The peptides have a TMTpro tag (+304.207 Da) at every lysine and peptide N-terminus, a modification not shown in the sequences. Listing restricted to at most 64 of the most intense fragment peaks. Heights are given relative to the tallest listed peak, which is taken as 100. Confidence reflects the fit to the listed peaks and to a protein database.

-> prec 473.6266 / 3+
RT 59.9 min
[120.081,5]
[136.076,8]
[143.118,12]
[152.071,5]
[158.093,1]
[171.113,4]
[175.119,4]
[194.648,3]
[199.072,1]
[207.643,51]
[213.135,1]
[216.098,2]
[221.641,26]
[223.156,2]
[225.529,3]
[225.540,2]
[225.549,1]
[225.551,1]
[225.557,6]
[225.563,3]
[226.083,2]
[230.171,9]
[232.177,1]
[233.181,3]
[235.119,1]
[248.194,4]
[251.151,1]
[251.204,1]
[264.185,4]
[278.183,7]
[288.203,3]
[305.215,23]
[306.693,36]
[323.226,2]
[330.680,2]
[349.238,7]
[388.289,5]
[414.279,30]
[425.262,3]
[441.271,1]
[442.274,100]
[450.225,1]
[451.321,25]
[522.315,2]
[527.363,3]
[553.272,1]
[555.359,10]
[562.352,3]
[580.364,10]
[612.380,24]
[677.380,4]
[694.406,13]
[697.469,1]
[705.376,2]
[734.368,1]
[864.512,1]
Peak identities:
- y1, 451.321
- y2, 580.364
- y5, 864.512
- b1, 442.274
- b1 2+, 221.641
- b2, 555.359
- b2 2+, 278.183
- y2-H2O, 562.352
- a1, 414.279
- a2, 527.363
- whole tag, 305.215
First choice: HLQGVEK
Chance of being right: 65%
Alternatives: something else (prob. 35%)
Observed mass: 1417.858 Da

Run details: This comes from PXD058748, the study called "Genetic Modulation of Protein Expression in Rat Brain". Sample origin: Rattus norvegicus. The sample: material: whole brain. For digestion, trypsin was used. The instrument in this experiment was Orbitrap Fusion; ions were fragmented by HCD.